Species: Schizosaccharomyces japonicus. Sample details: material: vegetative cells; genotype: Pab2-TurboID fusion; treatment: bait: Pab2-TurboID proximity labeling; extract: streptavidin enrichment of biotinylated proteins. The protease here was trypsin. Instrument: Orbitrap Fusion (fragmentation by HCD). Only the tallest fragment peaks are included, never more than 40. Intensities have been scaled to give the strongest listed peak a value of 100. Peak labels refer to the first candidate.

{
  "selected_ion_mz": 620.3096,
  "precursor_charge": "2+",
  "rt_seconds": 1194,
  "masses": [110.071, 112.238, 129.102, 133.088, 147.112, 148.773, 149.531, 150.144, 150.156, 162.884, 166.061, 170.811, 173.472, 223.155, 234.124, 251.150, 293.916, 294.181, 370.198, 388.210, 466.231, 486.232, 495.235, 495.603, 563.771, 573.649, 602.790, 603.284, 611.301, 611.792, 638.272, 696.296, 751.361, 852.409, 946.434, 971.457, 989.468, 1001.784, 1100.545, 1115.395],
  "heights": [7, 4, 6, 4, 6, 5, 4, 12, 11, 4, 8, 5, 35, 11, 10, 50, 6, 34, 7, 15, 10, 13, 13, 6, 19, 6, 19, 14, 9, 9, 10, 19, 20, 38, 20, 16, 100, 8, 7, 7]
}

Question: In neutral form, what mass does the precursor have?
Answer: It comes to 1238.605 Da, via (m/z − 1.00728) × 2.

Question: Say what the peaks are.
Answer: 147.112 y1 +K, 294.181 y2 +F, 466.231 y4 +GD, 638.272 y6 +GD, 751.361 y7 +L, 852.409 y8 +T, 989.468 y9 +H, 495.235 y9 2+, 563.771 y10 2+ +H, 251.150 b2 +LH, 388.210 b3 +H, 946.434 b9, 129.102 y1-H2O, 971.457 y9-H2O, 486.232 y9-H2O 2+, 370.198 b3-H2O, 223.155 a2, 611.301 prec-H2O 2+, 611.792 prec-NH3 2+, 110.071 imm. H

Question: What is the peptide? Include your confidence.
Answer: LHHTLGDGDFK [99%]

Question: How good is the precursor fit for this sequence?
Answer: The deviation from the calculated m/z of 620.3095 is +0.2 ppm.

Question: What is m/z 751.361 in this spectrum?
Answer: Peak m/z 751.361 -> y7: the last 7 residues (LGDGDFK), charge 1+.

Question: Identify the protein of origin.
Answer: Pyruvate decarboxylase (SJAG_04842, B6K7W8), residues 117 to 127 (shared; other genes: 1).